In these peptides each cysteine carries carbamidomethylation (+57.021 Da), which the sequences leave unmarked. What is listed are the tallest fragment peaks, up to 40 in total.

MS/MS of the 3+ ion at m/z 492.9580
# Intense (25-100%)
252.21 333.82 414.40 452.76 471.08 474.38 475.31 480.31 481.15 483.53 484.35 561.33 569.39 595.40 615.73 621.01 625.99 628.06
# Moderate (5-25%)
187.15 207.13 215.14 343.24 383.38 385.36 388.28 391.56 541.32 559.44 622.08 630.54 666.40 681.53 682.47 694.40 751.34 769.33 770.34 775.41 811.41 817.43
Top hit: NK[+4.0251]ITLQDVVSHSK[+4.0251]
Probability: 0.60
Other possibilities: other, probability 0.40
Measured neutral mass: 1475.852 Da
Peak labels: 561.33 y5 | 615.73 y11²⁺ | 775.41 y7 | 817.43 b7 | 559.44 y10²⁺ | 388.28 y7²⁺

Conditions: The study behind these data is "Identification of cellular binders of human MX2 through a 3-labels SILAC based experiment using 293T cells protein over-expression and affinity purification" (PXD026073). The analysed material came from Homo sapiens. Sample details: strain: 293T; material: cell lysate; extract: streptavidin affinity purification. Enzymatic digestion was performed using trypsin. Spectra from LTQ Orbitrap Velos. Low-resolution MS/MS; allow 0.5 m/z on fragment masses.